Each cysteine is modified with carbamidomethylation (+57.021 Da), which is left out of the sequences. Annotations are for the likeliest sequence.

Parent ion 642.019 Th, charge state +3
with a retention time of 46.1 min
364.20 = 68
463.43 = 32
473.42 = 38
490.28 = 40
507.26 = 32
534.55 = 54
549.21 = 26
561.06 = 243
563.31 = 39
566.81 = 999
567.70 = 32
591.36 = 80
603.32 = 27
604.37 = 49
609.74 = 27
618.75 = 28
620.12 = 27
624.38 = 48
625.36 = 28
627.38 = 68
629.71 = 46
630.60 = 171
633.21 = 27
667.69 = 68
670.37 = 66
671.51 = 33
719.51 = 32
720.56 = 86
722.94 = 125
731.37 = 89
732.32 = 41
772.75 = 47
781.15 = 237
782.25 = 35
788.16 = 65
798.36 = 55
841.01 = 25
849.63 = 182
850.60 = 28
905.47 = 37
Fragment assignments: 566.81 [y14+++], 781.15 [y13++], 849.63 [y14++], 731.37 [y12++], 720.56 [y6], 364.20 [b3], 490.28 [y4], 719.51 [b6], 463.43 [b4]
Call: LIHVQKWNGQETTLTR
Posterior probability: 99%
Also possible: nothing close
PTMs: none | Monoisotopic mass: 1923.0326 Da | Intensity explained: 51% | Stretches of unproven order: Q5-K6, W7-Q10, E11-T12, T13-R16

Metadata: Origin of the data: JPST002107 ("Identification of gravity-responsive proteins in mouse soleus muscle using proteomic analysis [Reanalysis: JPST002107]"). Organism of origin: Mus musculus. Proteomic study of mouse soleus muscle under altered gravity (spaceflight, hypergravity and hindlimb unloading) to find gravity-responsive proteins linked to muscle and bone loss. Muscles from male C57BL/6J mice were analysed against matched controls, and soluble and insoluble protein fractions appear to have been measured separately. Recorded for this sample: strain: C57BL/6J; material: soleus muscle; treatment: hypergravity. The protein sample was treated with trypsin for digestion. Note that the instrument was LTQ Orbitrap Elite. Fragment masses are of low resolution, good to about 0.5 m/z.